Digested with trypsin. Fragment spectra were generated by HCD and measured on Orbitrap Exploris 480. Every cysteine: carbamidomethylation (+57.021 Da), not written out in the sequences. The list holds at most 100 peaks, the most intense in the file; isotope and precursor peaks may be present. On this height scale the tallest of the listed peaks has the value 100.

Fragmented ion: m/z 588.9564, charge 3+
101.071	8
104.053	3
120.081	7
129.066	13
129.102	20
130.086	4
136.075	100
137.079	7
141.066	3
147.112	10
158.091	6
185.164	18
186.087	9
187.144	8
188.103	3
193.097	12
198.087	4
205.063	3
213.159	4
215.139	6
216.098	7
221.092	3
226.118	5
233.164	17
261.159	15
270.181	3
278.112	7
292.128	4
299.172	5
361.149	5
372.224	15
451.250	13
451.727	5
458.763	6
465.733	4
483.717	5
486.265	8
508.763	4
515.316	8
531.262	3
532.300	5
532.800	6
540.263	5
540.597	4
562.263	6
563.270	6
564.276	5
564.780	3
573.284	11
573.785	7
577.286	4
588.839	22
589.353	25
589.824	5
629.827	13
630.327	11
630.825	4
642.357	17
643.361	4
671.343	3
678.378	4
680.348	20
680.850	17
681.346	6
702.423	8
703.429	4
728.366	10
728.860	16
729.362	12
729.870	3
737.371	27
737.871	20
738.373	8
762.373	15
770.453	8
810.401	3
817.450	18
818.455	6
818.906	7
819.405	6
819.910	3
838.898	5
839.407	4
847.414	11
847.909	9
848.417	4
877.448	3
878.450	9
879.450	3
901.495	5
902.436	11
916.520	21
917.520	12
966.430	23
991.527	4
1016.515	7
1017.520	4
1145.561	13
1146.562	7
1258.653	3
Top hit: AGYNTIEDMKGVNPQK
ID confidence: high, 99%
Molecular formula: C75H121N21O26S
Bonds covered: 13 of 15
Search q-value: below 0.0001
Stretches of unproven order: G11-V12, P14-Q15
Ions assigned: [(147.112, "y1"), (372.224, "y3"), (486.265, "y4"), (642.357, "y6"), (770.453, "y7"), (901.495, "y8"), (451.250, "y8²⁺"), (1016.515, "y9"), (508.763, "y9²⁺"), (1145.561, "y10"), (573.284, "y10²⁺"), (1258.653, "y11"), (629.827, "y11²⁺"), (680.348, "y12²⁺"), (737.371, "y13²⁺"), (818.906, "y14²⁺"), (847.414, "y15²⁺"), (129.066, "b2"), (292.128, "b3"), (562.263, "b10²⁺"), (129.102, "y1-H2O"), (130.086, "y1-NH3"), (671.343, "y12-H2O²⁺"), (728.366, "y13-H2O²⁺"), (728.860, "y13-NH3²⁺"), (838.898, "y15-NH3²⁺"), (101.071, "a2"), (187.144, "internal TI-CO"), (188.103, "internal NT-CO"), (193.097, "internal GY-CO"), (198.087, "internal NT-H2O"), (215.139, "internal TI"), (216.098, "internal NT"), (221.092, "internal GY"), (226.118, "internal PQ"), (278.112, "internal YN"), (104.053, "imm M"), (136.075, "imm Y"), (137.079, "imm Y iso1"), (573.785, "y10²⁺ iso1"), (630.327, "y11²⁺ iso1"), (630.825, "y11²⁺ iso2"), (643.361, "y6 iso1"), (680.850, "y12²⁺ iso1"), (681.346, "y12²⁺ iso2"), (729.362, "y13-NH3²⁺ iso1"), (729.870, "y13-NH3²⁺ iso2"), (737.871, "y13²⁺ iso1"), (738.373, "y13²⁺ iso2"), (819.405, "y14²⁺ iso1"), (819.910, "y14²⁺ iso2"), (839.407, "y15-NH3²⁺ iso1"), (847.909, "y15²⁺ iso1"), (848.417, "y15²⁺ iso2"), (1017.520, "y9 iso1"), (1146.562, "y10 iso1")]
Probable co-eluting peptide: VIGM[Oxidation]GGALDSSR, 2+, precursor 589.79. Ions: b2 213.159, b3 270.181, b6 531.262, y8 762.373, y10 966.430